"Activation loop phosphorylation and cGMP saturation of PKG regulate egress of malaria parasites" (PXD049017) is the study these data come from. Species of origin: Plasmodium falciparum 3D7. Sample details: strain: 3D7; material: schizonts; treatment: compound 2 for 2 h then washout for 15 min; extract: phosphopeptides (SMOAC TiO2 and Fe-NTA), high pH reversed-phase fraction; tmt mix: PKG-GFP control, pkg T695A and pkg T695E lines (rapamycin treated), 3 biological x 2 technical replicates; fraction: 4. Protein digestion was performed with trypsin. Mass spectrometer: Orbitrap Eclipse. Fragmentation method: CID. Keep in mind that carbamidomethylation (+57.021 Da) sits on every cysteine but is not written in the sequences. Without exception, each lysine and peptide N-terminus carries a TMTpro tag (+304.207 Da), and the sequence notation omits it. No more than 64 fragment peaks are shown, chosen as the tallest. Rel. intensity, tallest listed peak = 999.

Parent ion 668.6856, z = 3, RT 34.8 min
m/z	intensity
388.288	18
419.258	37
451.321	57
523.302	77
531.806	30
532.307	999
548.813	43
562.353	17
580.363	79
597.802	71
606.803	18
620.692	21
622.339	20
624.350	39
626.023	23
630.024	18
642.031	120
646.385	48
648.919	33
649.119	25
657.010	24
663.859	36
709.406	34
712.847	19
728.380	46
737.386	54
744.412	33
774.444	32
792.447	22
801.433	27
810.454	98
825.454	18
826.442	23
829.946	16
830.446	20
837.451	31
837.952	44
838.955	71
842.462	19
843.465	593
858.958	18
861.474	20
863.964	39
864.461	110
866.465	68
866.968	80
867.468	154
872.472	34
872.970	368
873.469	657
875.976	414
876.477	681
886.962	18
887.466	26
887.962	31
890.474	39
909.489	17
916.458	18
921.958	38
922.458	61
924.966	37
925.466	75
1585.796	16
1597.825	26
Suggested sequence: NLNQS[Phospho]PRTEEK
Chance of being right: 99%
Modifications: phosphorylation on S5
Chemical formula: C69[13C]14H141N20[15N]4O30P
Mass error: +0.8 ppm
Intensity explained: 39%
Bonds covered: 8 of 10
Protein's organism: Plasmodium falciparum
Order not fixed by the main ion series: L2-N3, P6-R7
Peak identities:
388.288	18	?
419.258	37	b_1
451.321	57	y_1
523.302	77	y_6-H2O^2
531.806	30	?
532.307	999	y_6^2
548.813	43	b_7-H3PO4^2
562.353	17	y_2-H2O
580.363	79	y_2
597.802	71	b_7^2
606.803	18	y_7-H2O^2
620.692	21	?
622.339	20	?
624.350	39	?
626.023	23	?
630.024	18	?
642.031	120	?
646.385	48	b_3
648.919	33	?
649.119	25	?
657.010	24	?
663.859	36	b_9-H3PO4^2
709.406	34	y_3
712.847	19	b_9^2
728.380	46	b_10-H3PO4^2
737.386	54	?
744.412	33	y_10-H3PO4^2
774.444	32	b_4
792.447	22	y_4-H2O
801.433	27	?
810.454	98	y_4
825.454	18	?
826.442	23	?
829.946	16	?
830.446	20	?
837.451	31	?
837.952	44	?
838.955	71	?
842.462	19	?
843.465	593	b_5-H3PO4
858.958	18	?
861.474	20	?
863.964	39	?
864.461	110	?
866.465	68	?
866.968	80	?
867.468	154	?
872.472	34	?
872.970	368	?
873.469	657	?
875.976	414	?
876.477	681	?
886.962	18	?
887.466	26	?
887.962	31	?
890.474	39	?
909.489	17	?
916.458	18	?
921.958	38	?
922.458	61	?
924.966	37	?
925.466	75	?
1585.796	16	y_10
1597.825	26	?